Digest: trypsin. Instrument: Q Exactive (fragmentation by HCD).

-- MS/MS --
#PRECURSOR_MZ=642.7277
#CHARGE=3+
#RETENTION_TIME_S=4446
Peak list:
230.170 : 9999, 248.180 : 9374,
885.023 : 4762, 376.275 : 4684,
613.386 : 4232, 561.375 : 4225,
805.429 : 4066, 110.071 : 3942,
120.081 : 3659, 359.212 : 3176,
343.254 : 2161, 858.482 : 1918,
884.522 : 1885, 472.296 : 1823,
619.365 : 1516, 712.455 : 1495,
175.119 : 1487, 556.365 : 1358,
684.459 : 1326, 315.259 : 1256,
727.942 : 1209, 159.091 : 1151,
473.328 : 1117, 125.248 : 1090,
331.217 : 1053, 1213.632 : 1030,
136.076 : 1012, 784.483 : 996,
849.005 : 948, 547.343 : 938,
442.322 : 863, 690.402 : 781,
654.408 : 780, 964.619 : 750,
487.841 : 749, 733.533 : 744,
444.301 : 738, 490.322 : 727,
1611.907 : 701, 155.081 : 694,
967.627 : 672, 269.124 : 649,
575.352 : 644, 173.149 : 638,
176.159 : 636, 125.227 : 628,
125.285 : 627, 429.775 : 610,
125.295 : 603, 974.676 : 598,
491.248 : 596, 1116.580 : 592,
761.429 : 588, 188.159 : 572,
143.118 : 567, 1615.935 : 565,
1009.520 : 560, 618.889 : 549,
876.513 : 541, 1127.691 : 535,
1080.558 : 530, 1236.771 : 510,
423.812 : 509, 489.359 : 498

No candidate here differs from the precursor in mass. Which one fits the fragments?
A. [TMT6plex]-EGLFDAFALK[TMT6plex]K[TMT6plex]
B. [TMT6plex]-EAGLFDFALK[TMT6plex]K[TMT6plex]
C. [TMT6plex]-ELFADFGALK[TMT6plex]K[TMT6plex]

(C)
Matches (b and y ions) = 7 for A, 7 for B and 18 for C.

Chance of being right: 99%
Fragment matches: 120.08 imm(F), 230.17 tag ion, 331.22 a(1), 359.21 b(1), 376.28 y(1), 423.81 y(3)^2, 444.30 a(2), 472.30 b(2), 487.84 y(5)^2, 561.38 y(6)^2, 618.89 y(7)^2, 619.37 b(3), 654.41 y(8)^2, 690.40 b(4), 727.94 y(9)^2, 733.53 y(2), 784.48 y(10)^2, 805.43 b(5), 974.68 y(5), 1009.52 b(7), 1080.56 b(8), 1236.77 y(7)